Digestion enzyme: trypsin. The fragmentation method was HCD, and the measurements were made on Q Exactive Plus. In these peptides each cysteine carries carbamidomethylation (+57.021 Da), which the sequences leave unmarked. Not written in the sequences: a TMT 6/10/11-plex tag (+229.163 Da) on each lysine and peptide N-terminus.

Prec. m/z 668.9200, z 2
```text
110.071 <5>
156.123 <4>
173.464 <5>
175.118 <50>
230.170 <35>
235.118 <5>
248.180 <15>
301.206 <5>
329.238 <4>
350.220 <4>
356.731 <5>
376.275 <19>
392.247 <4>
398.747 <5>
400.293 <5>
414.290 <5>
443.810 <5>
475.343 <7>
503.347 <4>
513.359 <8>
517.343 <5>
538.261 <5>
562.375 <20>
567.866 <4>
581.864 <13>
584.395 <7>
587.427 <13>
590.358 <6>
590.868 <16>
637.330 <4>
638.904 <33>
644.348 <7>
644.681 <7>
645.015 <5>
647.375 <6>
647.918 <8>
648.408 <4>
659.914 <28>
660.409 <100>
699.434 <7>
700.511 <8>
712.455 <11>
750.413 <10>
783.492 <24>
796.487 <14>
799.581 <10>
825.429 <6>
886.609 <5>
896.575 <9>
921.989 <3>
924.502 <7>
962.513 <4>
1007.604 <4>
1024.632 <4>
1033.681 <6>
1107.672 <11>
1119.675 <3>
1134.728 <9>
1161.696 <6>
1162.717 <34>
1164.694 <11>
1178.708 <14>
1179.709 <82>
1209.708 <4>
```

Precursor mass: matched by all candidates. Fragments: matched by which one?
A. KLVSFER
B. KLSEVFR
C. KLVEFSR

A
A count of matched b and y ions gives 13 for A, 7 for B and 9 for C.

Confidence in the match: 99%
Annotation: 175.118 -> y1; 230.170 -> tag ion; 443.810 -> b4(2+); 517.343 -> b5(2+); 538.261 -> y4; 581.864 -> b6(2+); 587.427 -> b1; 637.330 -> y5; 659.914 -> prec-H2O(2+); 660.409 -> prec-NH3(2+); 700.511 -> b2; 750.413 -> y6; 799.581 -> b3; 886.609 -> b4; 1033.681 -> b5; 1134.728 -> a6; 1162.717 -> b6